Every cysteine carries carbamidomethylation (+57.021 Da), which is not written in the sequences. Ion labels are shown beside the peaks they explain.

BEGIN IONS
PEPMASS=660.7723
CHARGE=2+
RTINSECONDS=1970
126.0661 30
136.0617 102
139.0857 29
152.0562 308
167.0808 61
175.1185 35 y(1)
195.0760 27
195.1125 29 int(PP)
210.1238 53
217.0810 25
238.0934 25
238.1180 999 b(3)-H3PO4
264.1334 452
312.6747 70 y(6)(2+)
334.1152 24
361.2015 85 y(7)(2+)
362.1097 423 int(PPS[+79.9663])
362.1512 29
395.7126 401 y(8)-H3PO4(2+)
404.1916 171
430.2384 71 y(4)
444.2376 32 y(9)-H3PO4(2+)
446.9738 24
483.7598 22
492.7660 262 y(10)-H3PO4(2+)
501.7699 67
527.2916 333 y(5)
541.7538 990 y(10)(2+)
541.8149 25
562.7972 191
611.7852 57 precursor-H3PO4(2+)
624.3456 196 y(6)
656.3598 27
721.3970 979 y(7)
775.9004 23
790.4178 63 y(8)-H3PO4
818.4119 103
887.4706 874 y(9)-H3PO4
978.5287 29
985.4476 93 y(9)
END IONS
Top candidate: S[+79.9663]APPS[+79.9663]PPPPGTR
Confidence: very high
Chemical formula: C51H83N15O22P2
Calculated mass: 1319.5312 Da
Mass error: -0.9 ppm
Bonds covered: 7 of 11
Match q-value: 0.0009
Residues the ladder does not order: S1-A2, P4-S5, P9-T11

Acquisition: Species of origin: Homo sapiens. Sample conditions: material: cancer cell line. Digest: trypsin. Peptides were fragmented with HCD and the spectra were recorded on Q Exactive Plus.